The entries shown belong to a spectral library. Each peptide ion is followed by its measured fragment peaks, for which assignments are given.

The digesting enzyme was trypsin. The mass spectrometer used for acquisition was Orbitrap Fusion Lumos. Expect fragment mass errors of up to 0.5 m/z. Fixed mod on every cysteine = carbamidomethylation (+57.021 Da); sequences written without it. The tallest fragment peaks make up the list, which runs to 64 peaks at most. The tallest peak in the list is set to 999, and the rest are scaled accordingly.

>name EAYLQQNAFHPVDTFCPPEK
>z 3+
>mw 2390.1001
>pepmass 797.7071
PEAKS
201.23, 99 b2; 249.24, 66
318.28, 49; 346.19, 74 b3-H2O
364.17, 130 b3; 373.27, 55 y3
425.28, 45; 452.33, 47 y4-H2O
459.35, 49 b4-H2O; 470.32, 495 y4
553.32, 48; 581.30, 51
595.50, 95 y10²⁺; 598.35, 71
630.36, 110 y5; 633.34, 60
655.16, 83; 663.74, 53 y11²⁺
664.48, 87; 681.36, 45
708.41, 43; 709.34, 95
720.45, 44; 726.46, 83
737.64, 67 y12²⁺; 741.12, 122
772.68, 43; 773.55, 80
777.47, 63 y6; 822.31, 42
829.85, 94 y14²⁺; 830.56, 128
834.70, 49; 839.47, 70
878.52, 127 y7; 885.66, 319
894.21, 214 y15²⁺; 899.51, 48
940.76, 149; 949.32, 308
950.12, 412; 958.18, 308 y16²⁺
963.67, 53; 990.42, 45
993.49, 170 y8; 997.65, 79
1003.43, 58; 1006.34, 51
1014.80, 304 y17²⁺; 1020.55, 47
1070.71, 79; 1092.54, 82 y9
1095.89, 52; 1096.74, 101
1171.65, 45 y10-H2O; 1189.62, 999 y10
1300.62, 56; 1308.67, 42 y11-H2O
1326.67, 236 y11; 1336.68, 50
1428.67, 83; 1445.72, 69
1473.81, 86 y12; 1558.75, 69
Chance of being right: 99%

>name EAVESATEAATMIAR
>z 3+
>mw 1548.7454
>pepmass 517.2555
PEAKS
173.16, 84 a2; 186.18, 95
201.15, 96 b2; 229.17, 101 y2-NH3
231.18, 68; 246.24, 93 y2
254.22, 106; 282.21, 117 b3-H2O
322.89, 72; 358.44, 90 y7-H2O²⁺
359.28, 385 y3; 371.30, 127
400.41, 140 b8-H2O²⁺; 411.27, 88 b4-H2O
413.63, 67; 438.20, 84
442.27, 70; 444.64, 81
456.31, 113; 473.48, 165
482.28, 93 y9²⁺; 488.29, 66 a5
490.35, 495 y4; 498.25, 84 b5-H2O
499.54, 65; 500.31, 123
509.02, 69 y10-H2O²⁺; 543.46, 83
545.40, 157; 552.47, 139 y11-H2O²⁺
559.40, 66 a6; 569.37, 115 b6-H2O
571.37, 104; 587.37, 103 b6 or b12-H2O²⁺
591.38, 999 y5; 592.26, 97 y5 M+1
599.04, 91; 600.39, 127
607.71, 77; 611.41, 139
617.18, 96; 642.46, 68
644.38, 229; 652.37, 139
662.41, 824 y6; 667.74, 135
668.40, 65; 670.38, 212 b7-H2O
688.36, 104 b7; 715.47, 352
733.48, 601 y7; 735.70, 91
736.45, 72; 781.39, 160
799.38, 175 b8-H2O; 817.40, 172 b8
820.46, 87; 844.47, 185 y8-H2O
862.48, 264 y8; 870.37, 87
888.46, 130 b9; 945.51, 110 y9-H2O
963.55, 90 y9; 1089.52, 69
Chance of being right: 99%